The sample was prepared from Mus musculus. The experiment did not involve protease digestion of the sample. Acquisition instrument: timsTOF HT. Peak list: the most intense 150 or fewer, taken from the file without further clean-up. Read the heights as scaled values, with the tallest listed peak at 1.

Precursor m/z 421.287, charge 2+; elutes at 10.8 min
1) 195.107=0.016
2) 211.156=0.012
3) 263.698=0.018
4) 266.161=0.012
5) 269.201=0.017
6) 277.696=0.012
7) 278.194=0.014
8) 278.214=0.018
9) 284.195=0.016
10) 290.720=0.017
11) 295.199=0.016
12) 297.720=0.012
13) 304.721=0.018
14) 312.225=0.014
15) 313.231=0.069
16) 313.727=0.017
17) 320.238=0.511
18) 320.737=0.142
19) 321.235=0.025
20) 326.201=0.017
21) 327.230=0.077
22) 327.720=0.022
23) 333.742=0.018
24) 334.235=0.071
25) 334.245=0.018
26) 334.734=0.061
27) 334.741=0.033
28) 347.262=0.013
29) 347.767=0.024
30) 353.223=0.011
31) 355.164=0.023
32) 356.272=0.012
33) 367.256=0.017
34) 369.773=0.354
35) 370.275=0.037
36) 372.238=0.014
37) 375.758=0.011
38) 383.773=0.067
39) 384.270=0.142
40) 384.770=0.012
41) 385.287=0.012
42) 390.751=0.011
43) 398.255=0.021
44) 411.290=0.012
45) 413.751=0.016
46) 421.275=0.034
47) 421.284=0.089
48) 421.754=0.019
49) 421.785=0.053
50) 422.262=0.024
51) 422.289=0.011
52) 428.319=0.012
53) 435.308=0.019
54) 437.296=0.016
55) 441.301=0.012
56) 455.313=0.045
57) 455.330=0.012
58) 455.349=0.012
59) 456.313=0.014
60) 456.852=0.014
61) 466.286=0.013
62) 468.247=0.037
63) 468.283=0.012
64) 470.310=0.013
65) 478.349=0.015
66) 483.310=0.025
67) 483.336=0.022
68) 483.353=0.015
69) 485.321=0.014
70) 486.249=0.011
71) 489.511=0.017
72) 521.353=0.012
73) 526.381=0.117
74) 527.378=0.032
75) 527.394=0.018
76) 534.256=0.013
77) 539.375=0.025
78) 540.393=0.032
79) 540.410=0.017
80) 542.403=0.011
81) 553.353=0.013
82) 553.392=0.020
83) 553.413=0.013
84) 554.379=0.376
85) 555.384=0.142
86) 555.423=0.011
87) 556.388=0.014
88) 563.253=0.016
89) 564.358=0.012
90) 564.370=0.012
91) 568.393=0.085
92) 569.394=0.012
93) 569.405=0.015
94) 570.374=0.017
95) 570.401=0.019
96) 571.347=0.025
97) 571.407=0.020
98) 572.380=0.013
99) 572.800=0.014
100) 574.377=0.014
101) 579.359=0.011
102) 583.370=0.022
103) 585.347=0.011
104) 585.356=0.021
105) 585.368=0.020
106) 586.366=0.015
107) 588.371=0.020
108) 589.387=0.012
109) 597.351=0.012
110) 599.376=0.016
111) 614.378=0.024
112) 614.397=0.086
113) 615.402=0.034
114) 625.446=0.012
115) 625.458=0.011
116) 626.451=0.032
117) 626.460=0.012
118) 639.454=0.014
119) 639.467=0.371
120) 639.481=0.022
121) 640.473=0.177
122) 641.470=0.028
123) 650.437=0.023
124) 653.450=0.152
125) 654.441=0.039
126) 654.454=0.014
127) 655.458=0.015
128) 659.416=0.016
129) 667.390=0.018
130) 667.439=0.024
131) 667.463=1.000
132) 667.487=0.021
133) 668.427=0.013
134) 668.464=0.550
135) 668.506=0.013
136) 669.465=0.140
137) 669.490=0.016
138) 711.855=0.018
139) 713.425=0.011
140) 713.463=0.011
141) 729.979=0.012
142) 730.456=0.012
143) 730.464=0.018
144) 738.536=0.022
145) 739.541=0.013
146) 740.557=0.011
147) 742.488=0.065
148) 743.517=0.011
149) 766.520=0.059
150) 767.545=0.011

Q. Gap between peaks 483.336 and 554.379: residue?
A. They sit 71.043 apart, and that matches alanine (A) (residue mass 71.037).

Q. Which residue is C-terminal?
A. G, that is, glycine.

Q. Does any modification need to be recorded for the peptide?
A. No modification to report.

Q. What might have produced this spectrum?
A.
1. VKRVAIVG 99%

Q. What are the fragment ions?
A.
- b5 2+, 277.70
- int(VAI), 284.20
- b6 2+, 334.24
- b6 2+ isotope, 334.73
- a3, 356.27
- b7 2+, 383.77
- b3, 384.27
- precursor 2+, 421.28
- precursor 2+ isotope, 421.79
- precursor 2+ 2nd isotope, 422.29
- b4, 483.34
- a5, 526.38
- b5, 554.38
- b5 isotope, 555.38
- b5 2nd isotope, 556.39
- y6, 614.40
- y6 isotope, 615.40
- a6, 639.47
- a6 isotope, 640.47
- a6 2nd isotope, 641.47
- b6-NH3, 650.44
- b6, 667.46
- b6 isotope, 668.46
- b6 2nd isotope, 669.47
- a7, 738.54
- a7 isotope, 739.54
- y7, 742.49
- b7, 766.52

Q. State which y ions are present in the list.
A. y6 and y7.

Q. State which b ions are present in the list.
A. b3, b4, b5, b6 and b7.

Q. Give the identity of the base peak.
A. Ion: b6. m/z: 667.463. Corresponds to the first 6 residues (VKRVAI), charge 1+.